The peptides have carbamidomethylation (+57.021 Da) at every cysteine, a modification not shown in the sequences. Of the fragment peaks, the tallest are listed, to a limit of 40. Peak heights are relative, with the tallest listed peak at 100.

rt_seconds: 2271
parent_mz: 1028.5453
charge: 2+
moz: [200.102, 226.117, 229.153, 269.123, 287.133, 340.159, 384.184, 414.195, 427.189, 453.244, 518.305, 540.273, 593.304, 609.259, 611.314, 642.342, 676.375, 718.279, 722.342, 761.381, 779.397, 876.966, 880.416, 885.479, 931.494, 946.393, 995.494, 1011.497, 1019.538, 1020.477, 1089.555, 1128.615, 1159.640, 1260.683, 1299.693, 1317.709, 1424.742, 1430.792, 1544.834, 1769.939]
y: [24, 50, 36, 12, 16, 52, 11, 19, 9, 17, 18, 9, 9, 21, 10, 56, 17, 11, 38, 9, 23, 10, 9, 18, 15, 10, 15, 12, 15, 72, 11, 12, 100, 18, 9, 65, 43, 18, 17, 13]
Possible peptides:
1. QASPQNLGTPGLLHPQTSPL - 99%
Error: +0.6 ppm
Matched intensity: 74%
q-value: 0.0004
Source protein: Multifunctional protein CAD (CAD, P27708)
Protein positions: 1898-1917
Taxon: Homo sapiens
Measured neutral mass: 2055.076 Da
Termini: one end was not made by the enzyme
Peak identities:
b2	200.102
int(PQ)	226.117
y2	229.153
b3-H2O	269.123
b3	287.133
int(PQN)	340.159
b4	384.184
int(PQTS)	414.195
int(SPQN)	427.189
int(PQNL)	453.244
int(PGLLH)	518.305
b6-NH3	609.259
int(PQNLGT)	611.314
y6	642.342
b7-NH3	722.342
y7	779.397
y17-NH3++	876.966
b9-NH3	880.416
y17++	885.479
precursor-H2O++	1019.538
y11	1159.640
y12	1260.683
y13-H2O	1299.693
y13	1317.709
y14	1430.792
y15	1544.834
y17	1769.939

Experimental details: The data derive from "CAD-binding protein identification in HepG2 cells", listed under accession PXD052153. Species sampled: Homo sapiens. Sample details: strain: HepG2; material: cell lysate; genotype: stable expression of FLAG-tagged CAD; treatment: pull-down with bait FLAG-CAD; extract: anti-FLAG M2 affinity purification, on-bead tryptic digest. Digestion protease: trypsin. These are HCD spectra acquired on Q Exactive.